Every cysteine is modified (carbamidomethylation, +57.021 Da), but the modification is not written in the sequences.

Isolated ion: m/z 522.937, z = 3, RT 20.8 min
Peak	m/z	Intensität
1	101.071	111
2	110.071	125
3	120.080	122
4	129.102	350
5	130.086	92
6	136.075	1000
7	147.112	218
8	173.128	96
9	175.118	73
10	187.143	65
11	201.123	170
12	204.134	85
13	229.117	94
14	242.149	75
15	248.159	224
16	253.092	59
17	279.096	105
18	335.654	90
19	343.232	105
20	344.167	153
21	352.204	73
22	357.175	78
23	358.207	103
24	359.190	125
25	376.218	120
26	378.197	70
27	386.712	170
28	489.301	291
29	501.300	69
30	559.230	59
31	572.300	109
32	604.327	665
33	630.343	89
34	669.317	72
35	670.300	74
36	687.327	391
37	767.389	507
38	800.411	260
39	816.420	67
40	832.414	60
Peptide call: KKAEDDLYDLQTK (very strong)
Mods: none
Elemental formula: C68H111N17O25
Calculated monoisotopic mass: 1565.7937 Da
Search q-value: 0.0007
Neutral mass: 1565.789 Da
Order not shown by the fragments: A3-D5
Peak annotations:
y1 147.11
y2 248.16
y3 376.22
y4 489.30
y5 604.33
y6 767.39
b2^2 129.10
b5 572.30
b6 687.33
b6^2 344.17
b7 800.41
y1-17 130.09
y3-18 358.21
y3-17 359.19
b6-18 669.32
b6-17 670.30
b6-17^2 335.65
int DL-28 201.12
int DL 229.12
int LQ 242.15
int YD 279.10
int DLQ 357.18
Imm-Q 101.07
Imm-Y 136.08

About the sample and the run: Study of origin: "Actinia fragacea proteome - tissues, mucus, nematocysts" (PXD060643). Sample origin: Actinia fragacea. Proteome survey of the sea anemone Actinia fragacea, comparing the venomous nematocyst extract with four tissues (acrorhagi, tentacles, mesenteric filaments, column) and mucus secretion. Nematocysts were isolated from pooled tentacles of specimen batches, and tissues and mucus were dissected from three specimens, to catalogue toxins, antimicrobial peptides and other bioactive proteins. Conditions of this sample: extract: SDT buffer protein extract, trypsin digest. Digestion was done with trypsin. The spectra come from Q Exactive HF, and fragmentation was by HCD.